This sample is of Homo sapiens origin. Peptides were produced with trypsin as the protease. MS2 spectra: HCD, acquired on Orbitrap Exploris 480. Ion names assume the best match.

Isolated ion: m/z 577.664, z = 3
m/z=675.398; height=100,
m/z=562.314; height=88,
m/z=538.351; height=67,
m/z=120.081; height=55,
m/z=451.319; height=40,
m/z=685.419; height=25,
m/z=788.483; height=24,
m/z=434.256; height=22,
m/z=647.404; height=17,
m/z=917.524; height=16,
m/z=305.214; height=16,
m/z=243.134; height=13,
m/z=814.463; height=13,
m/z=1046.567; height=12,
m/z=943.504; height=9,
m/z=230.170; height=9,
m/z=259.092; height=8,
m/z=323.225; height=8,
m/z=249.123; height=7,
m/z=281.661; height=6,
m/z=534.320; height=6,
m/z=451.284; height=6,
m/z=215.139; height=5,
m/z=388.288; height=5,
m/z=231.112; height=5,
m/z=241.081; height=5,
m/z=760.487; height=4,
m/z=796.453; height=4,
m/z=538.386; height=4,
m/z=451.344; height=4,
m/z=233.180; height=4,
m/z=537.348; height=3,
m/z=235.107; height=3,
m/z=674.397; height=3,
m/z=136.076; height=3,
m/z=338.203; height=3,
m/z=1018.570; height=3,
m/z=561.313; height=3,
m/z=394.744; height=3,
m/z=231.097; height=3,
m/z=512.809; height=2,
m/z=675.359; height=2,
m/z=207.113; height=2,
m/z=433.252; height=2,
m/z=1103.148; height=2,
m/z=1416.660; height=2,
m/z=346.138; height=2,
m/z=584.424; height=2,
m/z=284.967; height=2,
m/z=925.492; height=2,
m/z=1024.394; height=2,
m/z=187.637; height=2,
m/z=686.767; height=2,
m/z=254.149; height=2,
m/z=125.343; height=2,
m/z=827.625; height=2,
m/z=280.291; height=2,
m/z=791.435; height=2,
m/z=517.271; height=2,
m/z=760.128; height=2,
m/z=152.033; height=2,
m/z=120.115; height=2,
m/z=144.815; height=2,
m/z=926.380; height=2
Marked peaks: y1 at 451.319, y2 at 538.351, y3 at 685.419, y4 at 814.463, y5 at 943.504, b1 at 434.256, b2 at 562.314, b3 at 675.398, b4 at 788.483, b5 at 917.524, b6 at 1046.567, y4-H2O at 796.453, y5-H2O at 925.492, a2 at 534.320, a3 at 647.404, a4 at 760.487, a6 at 1018.570, internal FS-CO at 207.113, internal LE-CO at 215.139, internal EE-CO at 231.097, internal FS at 235.107, internal EE-H2O at 241.081, internal LE at 243.134, internal EE at 259.092, imm. F at 120.081, intact tag at 305.214
Match: [TMTpro]-EQILEEFSK[TMTpro] (0.99)
Modified residues: a TMTpro tag on the N-terminus and a TMTpro tag on K9
Theoretical neutral mass: 1729.9747 Da
Share of listed intensity explained: 83%
Cleavages seen: 8 of 8
Taxon: Homo sapiens
Precursor neutral mass: 1729.970 Da